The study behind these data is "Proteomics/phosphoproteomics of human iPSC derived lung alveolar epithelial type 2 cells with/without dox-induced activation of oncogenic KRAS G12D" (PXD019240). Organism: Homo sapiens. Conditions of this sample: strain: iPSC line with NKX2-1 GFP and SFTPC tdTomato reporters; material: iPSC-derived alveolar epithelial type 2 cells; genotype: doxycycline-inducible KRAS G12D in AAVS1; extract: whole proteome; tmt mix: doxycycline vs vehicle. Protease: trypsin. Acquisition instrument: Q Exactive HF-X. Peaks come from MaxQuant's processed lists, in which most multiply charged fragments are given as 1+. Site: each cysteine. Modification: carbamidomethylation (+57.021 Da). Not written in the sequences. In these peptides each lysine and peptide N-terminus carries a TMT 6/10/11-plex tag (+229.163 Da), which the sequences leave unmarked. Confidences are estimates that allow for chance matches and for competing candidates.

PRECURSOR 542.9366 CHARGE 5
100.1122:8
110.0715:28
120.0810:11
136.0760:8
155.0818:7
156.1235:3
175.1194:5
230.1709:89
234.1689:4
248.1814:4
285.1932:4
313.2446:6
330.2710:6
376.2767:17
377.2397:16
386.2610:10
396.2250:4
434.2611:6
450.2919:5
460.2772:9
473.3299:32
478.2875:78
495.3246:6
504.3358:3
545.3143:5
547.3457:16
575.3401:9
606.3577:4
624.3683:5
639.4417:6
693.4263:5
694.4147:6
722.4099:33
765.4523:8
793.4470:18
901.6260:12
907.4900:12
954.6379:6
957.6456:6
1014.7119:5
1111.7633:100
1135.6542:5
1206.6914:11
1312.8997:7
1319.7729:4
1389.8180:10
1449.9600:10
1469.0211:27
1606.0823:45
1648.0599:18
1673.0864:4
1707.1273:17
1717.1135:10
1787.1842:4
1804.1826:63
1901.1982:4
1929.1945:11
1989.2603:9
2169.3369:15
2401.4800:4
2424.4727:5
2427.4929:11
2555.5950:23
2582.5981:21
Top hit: FTPFANPTHKPLAKPK
Probability: 0.99
Mods: only the fixed ones
Chemical formula: C118[13C]16H212N26[15N]4O28
Precursor mass error: -1.4 ppm
Explained intensity: 71%
Cleavages seen: 14 of 15
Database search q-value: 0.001
Source protein: SWI/SNF-related matrix-associated actin-dependent regulator of chromatin subfamily A-like protein 1 (SMARCAL1, Q9NZC9)
Protein's organism: Homo sapiens
Residues the ladder does not order: A13-K14
Fragment assignments: [(110.0715, "imm(H)"), (120.0810, "imm(F)"), (230.1709, "cleaved tag"), (376.2767, "y1"), (377.2397, "b1"), (450.2919, "a2"), (460.2772, "b2-18"), (473.3299, "y2"), (478.2875, "b2"), (495.3246, "internal-HK"), (547.3457, "a3"), (575.3401, "b3"), (639.4417, "internal-KPLA"), (693.4263, "internal-PTHK"), (694.4147, "a4"), (722.4099, "b4"), (765.4523, "a5"), (793.4470, "b5"), (901.6260, "y4"), (907.4900, "b6"), (1014.7119, "y5"), (1111.7633, "y6"), (1469.0211, "y7"), (1606.0823, "y8"), (1707.1273, "y9"), (1804.1826, "y10"), (1901.1982, "y11-17"), (1989.2603, "y12")]